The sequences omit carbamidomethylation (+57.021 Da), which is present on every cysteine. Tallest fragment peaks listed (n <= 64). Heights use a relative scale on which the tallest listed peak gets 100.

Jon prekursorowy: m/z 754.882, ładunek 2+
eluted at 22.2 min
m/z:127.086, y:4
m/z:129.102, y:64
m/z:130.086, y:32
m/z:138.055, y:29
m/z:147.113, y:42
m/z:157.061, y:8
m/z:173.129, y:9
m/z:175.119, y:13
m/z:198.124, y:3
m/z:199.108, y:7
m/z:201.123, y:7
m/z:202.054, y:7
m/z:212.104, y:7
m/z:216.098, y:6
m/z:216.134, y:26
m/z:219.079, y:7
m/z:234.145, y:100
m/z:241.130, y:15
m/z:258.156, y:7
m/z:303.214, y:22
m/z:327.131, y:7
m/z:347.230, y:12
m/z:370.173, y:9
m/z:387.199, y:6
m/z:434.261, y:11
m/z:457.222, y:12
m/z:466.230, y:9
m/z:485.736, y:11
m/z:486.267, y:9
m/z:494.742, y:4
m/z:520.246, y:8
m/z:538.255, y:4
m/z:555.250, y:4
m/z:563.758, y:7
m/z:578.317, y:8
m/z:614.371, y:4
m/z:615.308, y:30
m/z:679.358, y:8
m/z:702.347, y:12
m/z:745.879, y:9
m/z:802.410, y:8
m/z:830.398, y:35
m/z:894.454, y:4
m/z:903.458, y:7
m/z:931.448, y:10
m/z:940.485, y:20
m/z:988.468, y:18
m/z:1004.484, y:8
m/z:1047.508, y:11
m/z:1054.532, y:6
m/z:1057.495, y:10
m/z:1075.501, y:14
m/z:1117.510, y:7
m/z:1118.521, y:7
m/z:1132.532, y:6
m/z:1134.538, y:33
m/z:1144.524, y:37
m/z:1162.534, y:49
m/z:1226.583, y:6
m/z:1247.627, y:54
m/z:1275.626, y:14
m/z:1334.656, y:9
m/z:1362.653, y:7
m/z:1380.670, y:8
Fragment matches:
ion	m/z
y2	234.15
y1-H2O	129.10
a12	1247.63
b11	1162.53
y1	147.11
b11-H2O	1144.52
b7	830.40
a11	1134.54
y1-NH3	130.09
b5	615.31
y2-H2O	216.13
b9	988.47
b2-NH3	241.13
b12	1275.63
b10	1075.50
b8-H2O 2+	457.22
b6	702.35
y3	347.23
y4	434.26
b9-H2O 2+	485.74
a10	1047.51
b8	931.45
b10-H2O	1057.50
a13	1334.66
precursor-H2O 2+	745.88
int. SI-CO	173.13
b3-NH3	370.17
b4	486.27
b8 2+	466.23
y7	679.36
a7	802.41
y6	578.32
b2	258.16
a8	903.46
b13	1362.65
int. SI	201.12
b3	387.20
int. SQ	216.10
b10 2+	538.26
y9	894.45
b9 2+	494.74
Proposed peptide: TREVESQTGSSISK
ID confidence: 0.99
Matched intensity: 79%
Bond coverage: 12 of 13
Source protein: Methyl-accepting transducer domain-containing protein (TDE_2585, Q73K32)
Protein's organism: Treponema denticola

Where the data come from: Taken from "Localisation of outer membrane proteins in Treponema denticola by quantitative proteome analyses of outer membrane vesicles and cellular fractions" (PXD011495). Taxonomy: Treponema denticola ATCC 35405. Sample details: strain: ATCC 35405. Proteolysis: trypsin. Mass spectrometer: Q Exactive.